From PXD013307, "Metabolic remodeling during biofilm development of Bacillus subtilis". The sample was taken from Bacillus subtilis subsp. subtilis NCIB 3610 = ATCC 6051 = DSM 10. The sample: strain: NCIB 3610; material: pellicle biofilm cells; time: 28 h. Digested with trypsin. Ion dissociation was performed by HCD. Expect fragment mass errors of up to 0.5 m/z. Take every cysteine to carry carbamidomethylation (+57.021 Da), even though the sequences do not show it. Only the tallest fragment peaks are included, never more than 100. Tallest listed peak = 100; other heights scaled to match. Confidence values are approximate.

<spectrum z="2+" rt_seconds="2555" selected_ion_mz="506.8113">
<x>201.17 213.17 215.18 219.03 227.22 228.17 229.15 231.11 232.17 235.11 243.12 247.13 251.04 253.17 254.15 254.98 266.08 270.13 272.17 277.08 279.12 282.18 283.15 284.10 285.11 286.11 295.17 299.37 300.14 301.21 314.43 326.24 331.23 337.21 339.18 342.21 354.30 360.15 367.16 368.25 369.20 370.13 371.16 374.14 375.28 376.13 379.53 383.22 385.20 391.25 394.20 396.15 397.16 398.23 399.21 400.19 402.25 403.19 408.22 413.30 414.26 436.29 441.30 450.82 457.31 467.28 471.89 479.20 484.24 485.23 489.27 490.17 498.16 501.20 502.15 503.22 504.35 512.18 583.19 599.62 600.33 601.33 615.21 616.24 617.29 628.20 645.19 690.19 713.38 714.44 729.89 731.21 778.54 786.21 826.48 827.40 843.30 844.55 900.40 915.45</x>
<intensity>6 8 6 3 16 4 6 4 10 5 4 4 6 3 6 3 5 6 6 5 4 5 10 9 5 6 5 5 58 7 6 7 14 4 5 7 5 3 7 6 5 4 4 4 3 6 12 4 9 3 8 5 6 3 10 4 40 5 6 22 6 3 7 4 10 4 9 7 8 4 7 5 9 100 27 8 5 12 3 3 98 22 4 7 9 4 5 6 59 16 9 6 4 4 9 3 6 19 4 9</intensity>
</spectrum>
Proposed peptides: {"ADILVVAVGR": 0.99}
Mods: none
Formula: C45H81N13O13
Mass error: +0.4 ppm
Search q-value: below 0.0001
Species: Bacillus subtilis
Neutral mass: 1011.608 Da
Peak annotations:
y2 232.17
y3 331.23
y4 402.25
y5 501.20
y6 600.33
y7 713.38
y8 826.48
b3 300.14
b4 413.30
b5 512.18
b3-H2O 282.18
a3 272.17
a4 or y4-NH3 385.20
y4 isotope 403.19
b4 isotope 414.26
y5 isotope 502.15
y6 isotope 601.33
y7 isotope 714.44
y8 isotope 827.40